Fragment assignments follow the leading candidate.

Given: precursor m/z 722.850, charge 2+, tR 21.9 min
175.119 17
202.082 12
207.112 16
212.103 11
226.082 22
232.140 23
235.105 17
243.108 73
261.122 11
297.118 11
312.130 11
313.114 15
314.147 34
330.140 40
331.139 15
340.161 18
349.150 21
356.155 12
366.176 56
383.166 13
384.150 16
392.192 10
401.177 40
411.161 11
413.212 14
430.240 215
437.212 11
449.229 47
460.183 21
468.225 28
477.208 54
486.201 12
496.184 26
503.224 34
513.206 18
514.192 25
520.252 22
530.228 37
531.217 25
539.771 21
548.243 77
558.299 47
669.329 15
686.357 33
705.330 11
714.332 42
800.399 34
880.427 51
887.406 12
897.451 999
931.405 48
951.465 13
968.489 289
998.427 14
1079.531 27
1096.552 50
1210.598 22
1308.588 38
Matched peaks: 175.119 y1 | 232.140 y2 | 430.240 y4 | 558.299 y5 | 686.357 y6 | 800.399 y7 | 897.451 y8 | 449.229 y8 2+ | 968.489 y9 | 1096.552 y10 | 1210.598 y11 | 235.105 b2 | 349.150 b3 | 477.208 b4 | 548.243 b5 | 887.406 b8 | 413.212 y4-NH3 | 669.329 y6-NH3 | 392.192 y7-NH3 2+ | 880.427 y8-NH3 | 951.465 y9-NH3 | 539.771 y10-H2O 2+ | 331.139 b3-H2O | 460.183 b4-NH3 | 531.217 b5-NH3 | 998.427 b9-NH3 | 207.112 a2 | 520.252 a5 | 714.332 parent-NH3 2+ | 202.082 int(SN) | 212.103 int(PN) | 243.108 int(NQ) | 312.130 int(SNQ-H2O) | 314.147 int(NQA) | 330.140 int(SNQ) | 340.161 int(PNQ) | 401.177 int(SNQA)
Candidates:
1. FSNQAPNQQPTGR: 0.99
Monoisotopic mass: 1443.6855 Da; Matched intensity: 84%; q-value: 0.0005; Measured neutral mass: 1443.685 Da

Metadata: The biological material was derived from Arabidopsis thaliana. Peptides were produced with trypsin as the protease.